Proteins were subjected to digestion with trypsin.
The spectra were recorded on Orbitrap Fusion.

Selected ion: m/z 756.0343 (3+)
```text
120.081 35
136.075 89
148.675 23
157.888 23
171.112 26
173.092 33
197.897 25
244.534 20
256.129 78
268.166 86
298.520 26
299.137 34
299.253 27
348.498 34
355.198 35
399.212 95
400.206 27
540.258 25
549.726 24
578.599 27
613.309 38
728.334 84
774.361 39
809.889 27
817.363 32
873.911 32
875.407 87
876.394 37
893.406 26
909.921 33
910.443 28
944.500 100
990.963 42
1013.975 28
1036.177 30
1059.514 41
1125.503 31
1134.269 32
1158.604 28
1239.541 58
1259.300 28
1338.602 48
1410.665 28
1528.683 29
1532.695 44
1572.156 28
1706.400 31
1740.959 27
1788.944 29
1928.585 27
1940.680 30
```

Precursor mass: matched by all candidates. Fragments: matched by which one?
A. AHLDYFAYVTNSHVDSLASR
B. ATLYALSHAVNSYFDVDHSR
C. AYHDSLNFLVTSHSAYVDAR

Which one? B, ATLYALSHAVNSYFDVDHSR. A count of matched b and y ions gives 1 for A, 11 for B and 0 for C.

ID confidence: high, 99%
Peak labels: Imm-F at 120.081, Imm-Y at 136.075, internal AV at 171.112, b2 at 173.092, b3-18 at 268.166, y3 at 399.212, y5 at 613.309, y6 at 728.334, y14^2+ at 817.363, y15^2+ at 873.911, y7 at 875.407, y17^2+ at 990.963, y9 at 1125.503, y10 at 1239.541, y11 at 1338.602, y13-18 at 1528.683